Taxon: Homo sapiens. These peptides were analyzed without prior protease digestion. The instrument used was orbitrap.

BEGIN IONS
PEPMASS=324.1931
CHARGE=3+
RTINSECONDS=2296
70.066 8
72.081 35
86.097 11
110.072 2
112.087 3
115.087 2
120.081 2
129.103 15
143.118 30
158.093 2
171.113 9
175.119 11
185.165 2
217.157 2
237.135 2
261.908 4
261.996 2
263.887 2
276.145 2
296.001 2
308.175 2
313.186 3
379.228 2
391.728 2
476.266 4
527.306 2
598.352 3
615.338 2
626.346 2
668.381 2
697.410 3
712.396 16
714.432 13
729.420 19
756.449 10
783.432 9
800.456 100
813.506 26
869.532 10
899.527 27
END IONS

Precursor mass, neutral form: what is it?
It is 969.557 Da, since (m/z − 1.00728) × 3 gives that value.

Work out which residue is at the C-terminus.
Arginine, i.e. R.

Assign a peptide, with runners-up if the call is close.
1) AVAPRMGLR [secure, 99%]

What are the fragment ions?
[(175.119, "y1"), (476.266, "y4"), (729.420, "y6"), (800.456, "y7"), (899.527, "y8"), (171.113, "b2"), (626.346, "b6"), (158.093, "y1-NH3"), (615.338, "y5-NH3"), (308.175, "y5-NH3++"), (712.396, "y6-NH3"), (783.432, "y7-NH3"), (143.118, "a2"), (598.352, "a6"), (70.066, "Imm-P"), (72.081, "Imm-V"), (86.097, "Imm-L/I"), (112.087, "Imm-R-NH3")]

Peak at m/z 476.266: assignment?
What appears at m/z 476.266 is y4, namely the last 4 residues (MGLR), charge 1+.

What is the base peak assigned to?
m/z: 800.456 | Ion: y7 | Description: the last 7 residues (APRMGLR), charge 1+

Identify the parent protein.
Chromatin target of PRMT1 protein (CHTOP, Q9Y3Y2), residues 144 to 152.

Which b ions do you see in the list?
b2 and b6.